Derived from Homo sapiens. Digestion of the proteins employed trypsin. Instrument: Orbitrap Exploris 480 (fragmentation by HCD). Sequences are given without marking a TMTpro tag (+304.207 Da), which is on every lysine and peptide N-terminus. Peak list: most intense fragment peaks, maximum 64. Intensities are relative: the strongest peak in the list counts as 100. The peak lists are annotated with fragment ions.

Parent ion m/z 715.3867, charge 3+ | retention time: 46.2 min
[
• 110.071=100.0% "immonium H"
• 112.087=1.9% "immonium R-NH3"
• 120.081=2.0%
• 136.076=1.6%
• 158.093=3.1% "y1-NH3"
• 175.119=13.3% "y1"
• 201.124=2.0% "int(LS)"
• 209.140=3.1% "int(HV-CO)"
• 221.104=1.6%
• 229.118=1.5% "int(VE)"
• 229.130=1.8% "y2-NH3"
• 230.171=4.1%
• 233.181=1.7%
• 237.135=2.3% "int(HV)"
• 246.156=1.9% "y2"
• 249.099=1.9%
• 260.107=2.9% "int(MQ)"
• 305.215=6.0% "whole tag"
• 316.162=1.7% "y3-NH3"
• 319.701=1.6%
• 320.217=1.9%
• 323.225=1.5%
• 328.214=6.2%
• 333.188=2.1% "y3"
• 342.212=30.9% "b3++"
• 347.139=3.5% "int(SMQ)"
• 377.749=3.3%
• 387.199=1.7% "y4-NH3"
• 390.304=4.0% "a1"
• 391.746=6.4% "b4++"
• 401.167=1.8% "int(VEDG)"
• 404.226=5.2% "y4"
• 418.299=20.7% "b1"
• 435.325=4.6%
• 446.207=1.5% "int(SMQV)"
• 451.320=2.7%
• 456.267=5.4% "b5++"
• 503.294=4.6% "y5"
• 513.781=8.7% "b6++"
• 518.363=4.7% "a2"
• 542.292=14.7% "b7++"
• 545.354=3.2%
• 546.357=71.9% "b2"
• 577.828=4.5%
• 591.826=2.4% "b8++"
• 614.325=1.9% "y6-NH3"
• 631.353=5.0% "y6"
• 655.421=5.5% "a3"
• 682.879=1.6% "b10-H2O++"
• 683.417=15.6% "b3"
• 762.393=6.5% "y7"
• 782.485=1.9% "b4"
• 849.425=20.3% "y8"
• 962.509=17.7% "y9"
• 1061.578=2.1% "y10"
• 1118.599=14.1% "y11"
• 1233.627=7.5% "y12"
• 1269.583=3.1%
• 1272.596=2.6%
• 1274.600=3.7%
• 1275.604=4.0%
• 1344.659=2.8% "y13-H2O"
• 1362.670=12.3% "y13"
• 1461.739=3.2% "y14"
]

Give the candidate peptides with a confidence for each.
1. LQHVEDGVLSMQVASAR: very strong, 99%

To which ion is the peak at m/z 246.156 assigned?
The peak at m/z 246.156 belongs to y2, i.e. the last 2 residues (AR), charge 1+.

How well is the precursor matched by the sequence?
Theory gives m/z 715.3866; the error is then +0.1 ppm.